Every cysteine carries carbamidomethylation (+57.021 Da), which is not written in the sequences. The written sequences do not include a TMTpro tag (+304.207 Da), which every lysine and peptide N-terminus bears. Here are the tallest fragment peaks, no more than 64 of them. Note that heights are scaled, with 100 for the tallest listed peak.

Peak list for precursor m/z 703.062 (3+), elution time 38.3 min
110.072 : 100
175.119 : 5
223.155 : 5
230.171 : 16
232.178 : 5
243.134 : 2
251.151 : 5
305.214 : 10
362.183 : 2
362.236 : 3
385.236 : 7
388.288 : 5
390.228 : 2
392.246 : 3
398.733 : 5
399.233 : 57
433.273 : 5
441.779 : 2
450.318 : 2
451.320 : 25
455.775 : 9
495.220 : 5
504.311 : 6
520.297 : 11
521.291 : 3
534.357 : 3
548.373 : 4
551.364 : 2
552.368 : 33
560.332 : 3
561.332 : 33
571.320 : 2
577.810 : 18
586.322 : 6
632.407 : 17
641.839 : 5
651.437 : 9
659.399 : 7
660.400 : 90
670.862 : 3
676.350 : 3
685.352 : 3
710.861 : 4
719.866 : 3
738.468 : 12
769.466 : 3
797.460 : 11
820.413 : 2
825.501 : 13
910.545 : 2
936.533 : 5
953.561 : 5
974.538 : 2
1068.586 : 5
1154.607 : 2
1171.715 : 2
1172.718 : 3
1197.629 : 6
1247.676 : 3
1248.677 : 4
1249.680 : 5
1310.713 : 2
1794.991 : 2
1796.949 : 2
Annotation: 451.32 y(1) +K, 552.37 y(2) +T, 651.44 y(3) +V, 738.47 y(4) +S, 825.50 y(5) +S, 953.56 y(6) +Q, 1068.59 y(7) +D, 1197.63 y(8) +E, 1310.71 y(9) +I, 362.24 b(1) +G, 433.27 b(2) +A, 504.31 b(3) +A, 561.33 b(4) +G, 660.40 b(5) +V, 797.46 b(6) +H, 399.23 b(6)^2+, 910.55 b(7) +I, 455.78 b(7)^2+, 520.30 b(8)^2+ +E, 1154.61 b(9) +D, 577.81 b(9)^2+, 641.84 b(10)^2+ +Q, 685.35 b(11)^2+ +S, 534.36 y(2)-H2O, 936.53 y(6)-NH3, 390.23 b(6)-H2O^2+, 676.35 b(11)-H2O^2+, 719.87 b(12)-H2O^2+, 820.41 b(14)-NH3^2+, 632.41 a(5), 769.47 a(6), 223.16 HI-CO internal, 243.13 IE internal, 251.15 HI internal, 495.22 HIED internal, 110.07 imm H, 305.21 cleaved tag
Best match: GAAGVHIEDQSSVTK, 99%
Formula: C78[13C]14H153N21[15N]4O30
Matched intensity: 83%
Backbone bonds with an ion: 14 of 14
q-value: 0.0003
Measured neutral mass: 2106.164 Da

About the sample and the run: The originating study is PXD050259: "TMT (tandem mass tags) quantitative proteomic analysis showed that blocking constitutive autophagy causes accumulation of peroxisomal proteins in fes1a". The sample analysed here came from Arabidopsis thaliana. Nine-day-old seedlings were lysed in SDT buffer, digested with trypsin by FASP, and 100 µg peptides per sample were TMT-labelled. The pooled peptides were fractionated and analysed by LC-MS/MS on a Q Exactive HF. Sample conditions: material: seedlings; medium: MS solid medium. Proteins were proteolysed with trypsin. Recorded with HCD fragmentation (instrument: Q Exactive HF).